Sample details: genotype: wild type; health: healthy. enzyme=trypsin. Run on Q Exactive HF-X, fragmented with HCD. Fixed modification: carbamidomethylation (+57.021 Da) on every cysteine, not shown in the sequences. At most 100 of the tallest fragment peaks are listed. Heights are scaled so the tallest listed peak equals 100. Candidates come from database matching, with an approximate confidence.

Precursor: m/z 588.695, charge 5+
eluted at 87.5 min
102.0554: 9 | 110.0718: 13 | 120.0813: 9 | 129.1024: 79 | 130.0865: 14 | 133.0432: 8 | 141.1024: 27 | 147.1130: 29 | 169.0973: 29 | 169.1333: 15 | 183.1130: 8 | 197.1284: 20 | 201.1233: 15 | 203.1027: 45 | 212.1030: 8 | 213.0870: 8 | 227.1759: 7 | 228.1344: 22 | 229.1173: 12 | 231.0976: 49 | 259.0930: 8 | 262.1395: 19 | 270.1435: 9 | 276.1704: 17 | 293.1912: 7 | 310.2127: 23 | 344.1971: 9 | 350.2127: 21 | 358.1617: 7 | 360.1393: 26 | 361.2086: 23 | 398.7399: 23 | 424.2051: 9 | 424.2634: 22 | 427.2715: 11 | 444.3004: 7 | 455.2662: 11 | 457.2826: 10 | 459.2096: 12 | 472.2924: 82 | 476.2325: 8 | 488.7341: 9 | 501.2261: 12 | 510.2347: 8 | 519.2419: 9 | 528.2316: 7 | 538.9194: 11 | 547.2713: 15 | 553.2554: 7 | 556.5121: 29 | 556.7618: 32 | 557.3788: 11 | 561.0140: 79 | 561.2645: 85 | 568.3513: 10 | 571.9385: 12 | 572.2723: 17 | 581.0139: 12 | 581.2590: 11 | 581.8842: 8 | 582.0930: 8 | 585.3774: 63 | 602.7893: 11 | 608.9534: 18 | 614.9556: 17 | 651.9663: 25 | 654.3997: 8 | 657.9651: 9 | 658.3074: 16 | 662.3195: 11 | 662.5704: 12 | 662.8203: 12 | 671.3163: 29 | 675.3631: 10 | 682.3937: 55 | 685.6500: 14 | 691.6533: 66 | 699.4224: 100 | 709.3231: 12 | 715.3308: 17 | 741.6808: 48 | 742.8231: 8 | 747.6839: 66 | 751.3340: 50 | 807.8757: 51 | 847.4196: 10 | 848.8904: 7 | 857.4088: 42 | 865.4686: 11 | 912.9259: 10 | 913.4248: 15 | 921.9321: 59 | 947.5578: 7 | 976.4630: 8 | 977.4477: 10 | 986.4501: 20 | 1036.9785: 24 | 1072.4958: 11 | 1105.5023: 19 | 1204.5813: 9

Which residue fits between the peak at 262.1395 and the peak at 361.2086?
The match is valine (V): gap 99.0691, residue mass 99.0684.

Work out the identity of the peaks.
147.1130  y1
262.1395  y2
361.2086  y3
476.2325  y4
547.2713  y5
675.3631  y6
847.4196  y8
976.4630  y9
488.7341  y9²⁺
1105.5023  y10
553.2554  y10²⁺
1204.5813  y11
602.7893  y11²⁺
671.3163  y12²⁺
751.3340  y13²⁺
501.2261  y13³⁺
807.8757  y14²⁺
538.9194  y14³⁺
857.4088  y15²⁺
571.9385  y15³⁺
921.9321  y16²⁺
614.9556  y16³⁺
986.4501  y17²⁺
657.9651  y17³⁺
1036.9785  y18²⁺
691.6533  y18³⁺
1072.4958  y19²⁺
715.3308  y19³⁺
747.6839  y20³⁺
276.1704  b2
472.2924  b4
585.3774  b5
293.1912  b5²⁺
699.4224  b6
350.2127  b6²⁺
398.7399  b7²⁺
129.1024  y1-H2O
130.0865  y1-NH3
459.2096  y4-NH3
662.3195  y12-H2O²⁺
742.8231  y13-NH3²⁺
848.8904  y15-NH3²⁺
912.9259  y16-H2O²⁺
913.4248  y16-NH3²⁺
977.4477  y17-H2O²⁺
455.2662  b4-NH3
228.1344  b4-NH3²⁺
568.3513  b5-NH3
682.3937  b6-NH3
444.3004  a4
557.3788  a5
141.1024  int. PA-CO
169.0973  int. PA
169.1333  int. PV-CO
197.1284  int. PV
201.1233  int. EV-CO
203.1027  int. TE-CO
212.1030  int. NP
213.0870  int. TE-H2O
229.1173  int. EV
231.0976  int. TE
259.0930  int. EE
270.1435  int. PAT
310.2127  int. PVL
344.1971  int. FPV
358.1617  int. EEV
360.1393  int. TEE
457.2826  int. FPVL
528.2316  int. PATEE
102.0554  imm E
110.0718  imm H
120.0813  imm F
133.0432  imm C(cam)
572.2723  y15³⁺ iso1
662.8203  y12-H2O²⁺ iso1

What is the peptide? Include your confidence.
KFPVLNPATEEVICHVEEGDKADVDK
Probability correct: 99%